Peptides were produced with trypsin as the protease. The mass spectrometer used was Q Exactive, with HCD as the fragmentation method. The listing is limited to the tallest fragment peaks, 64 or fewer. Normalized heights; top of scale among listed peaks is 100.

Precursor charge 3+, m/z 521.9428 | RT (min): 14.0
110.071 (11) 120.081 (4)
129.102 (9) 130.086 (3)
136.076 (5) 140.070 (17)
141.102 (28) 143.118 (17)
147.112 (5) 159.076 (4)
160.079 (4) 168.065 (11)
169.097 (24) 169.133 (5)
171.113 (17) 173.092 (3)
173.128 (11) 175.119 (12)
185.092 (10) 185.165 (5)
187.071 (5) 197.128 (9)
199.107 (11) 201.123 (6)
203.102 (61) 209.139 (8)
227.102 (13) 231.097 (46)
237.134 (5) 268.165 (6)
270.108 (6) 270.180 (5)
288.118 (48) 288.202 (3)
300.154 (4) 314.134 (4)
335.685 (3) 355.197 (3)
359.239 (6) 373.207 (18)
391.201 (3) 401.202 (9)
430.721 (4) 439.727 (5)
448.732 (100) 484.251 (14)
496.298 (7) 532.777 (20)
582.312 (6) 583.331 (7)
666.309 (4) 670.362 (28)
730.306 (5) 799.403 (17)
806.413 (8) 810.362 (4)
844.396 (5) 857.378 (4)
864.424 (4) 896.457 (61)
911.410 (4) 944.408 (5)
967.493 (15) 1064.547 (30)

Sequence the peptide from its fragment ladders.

The precursor at m/z 521.9428, charge 3+, has a neutral mass of 1562.807 Da.

y ions read from the C-terminal end; the starting point is water plus a proton (19.018):
y1 175.119: +156.101 = R
y2 288.202: +113.083 = L/I
y3 359.239: +71.037 = A
y4 496.298: +137.059 = H
y5 583.331: +87.033 = S
y6 670.362: +87.031 = S
y7 799.403: +129.041 = E
y8 896.457: +97.054 = P
y9 967.493: +71.036 = A
y10 1064.547: +97.054 = P
From the final y ion to the full peptide (MH+): 499.27 = a gap (residues unknown)

The b ions, taken from the N-terminus, build up from a proton (1.007):
b2 231.097: +230.090 = a gap that may be E + T, or M + V (this step gives no order)
b3 288.118: +57.021 = G
b4 401.202: +113.084 = L/I

Joining the ladders at b 401.202 and y 1064.547: 99.07 = V

Partial sequence: [gap 230.090]GLVPAPESSHALR. I and L are not distinguished.

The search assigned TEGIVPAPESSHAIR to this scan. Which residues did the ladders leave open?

- TE: calculated 230.090, observed 230.090
Calculated mass 1562.805 Da; observed 1562.807 Da.

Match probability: 99%
Ion assignments: imm(H) at 110.071, internal PA-CO at 141.102, internal GI-CO at 143.118, internal EG-CO at 159.076, internal PA at 169.097, internal VP-CO at 169.133, internal GI at 171.113, y1 at 175.119, internal EG at 187.071, internal VP at 197.128, internal PE-CO at 199.107, a2 at 203.102, internal PE at 227.102, b2 at 231.097, internal VPA at 268.165, b3-H2O at 270.108, internal GIV at 270.180, b3 at 288.118, y2 at 288.202, internal EGI at 300.154, internal PES at 314.134, y6^2+ at 335.685, y3 at 359.239, a4 at 373.207, y7-H2O^2+ at 391.201, b4 at 401.202, y8-H2O^2+ at 439.727, y8^2+ at 448.732, y9^2+ at 484.251, y4 at 496.298, y10^2+ at 532.777, y11^2+ at 582.312, y5 at 583.331, y6 at 670.362, y7 at 799.403, y8 at 896.457, y9 at 967.493, y10 at 1064.547